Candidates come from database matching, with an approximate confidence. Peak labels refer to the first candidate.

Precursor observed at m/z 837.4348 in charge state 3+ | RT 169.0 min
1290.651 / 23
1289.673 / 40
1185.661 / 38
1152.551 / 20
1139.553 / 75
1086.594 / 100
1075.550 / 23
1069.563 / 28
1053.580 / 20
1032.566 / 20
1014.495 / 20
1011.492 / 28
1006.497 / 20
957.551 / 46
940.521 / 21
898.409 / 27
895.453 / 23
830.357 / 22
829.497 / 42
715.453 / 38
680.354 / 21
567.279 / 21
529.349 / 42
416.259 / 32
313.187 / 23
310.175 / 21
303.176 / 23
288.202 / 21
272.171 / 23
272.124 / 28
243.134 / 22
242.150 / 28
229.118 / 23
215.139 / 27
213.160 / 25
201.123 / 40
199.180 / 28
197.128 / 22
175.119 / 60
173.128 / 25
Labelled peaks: 175.12 y1 +R, 303.18 y2 +Q, 416.26 y3 +L, 529.35 y4 +L, 715.45 y6 +SV, 829.50 y7 +N, 957.55 y8 +Q, 1086.59 y9 +E, 1185.66 y10 +V, 898.41 b8, 1011.49 b9 +L, 1139.55 b10 +Q, 940.52 y8-NH3, 1069.56 y9-NH3, 1075.55 b10-CH4SO, 199.18 a2, 173.13 int(SL-CO), 201.12 int(SL), 213.16 int(VL), 229.12 int(VE), 242.15 int(LQ)
Peptide call: ILNAHM(ox)DSLQWVEQNSVLLQR [0.99]
PTMs: oxidation on M6
Chemical formula: C109H176N32O34S
Matched intensity: 64%
Bonds covered: 12 of 20
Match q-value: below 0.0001
Protein: Nucleoporin 62 like isoform X1 (nup62l, A0ACD6B5A8)
Taxon: Danio rerio
Observed mass: 2509.283 Da
Order not shown by the fragments: I1-S8, S16-V17

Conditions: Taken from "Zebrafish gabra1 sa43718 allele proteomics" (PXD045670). Sample from Danio rerio. Proteomics of whole brain homogenates from zebrafish larvae carrying the gabra1 sa43718 nonsense allele compared with wildtype siblings. Pools of nine brains per genotype with two biological replicates were analysed to find proteins with abnormal expression after loss of gabra1 function. Experimental condition: material: whole brain homogenate. Proteolysis: trypsin. MS used: Q Exactive.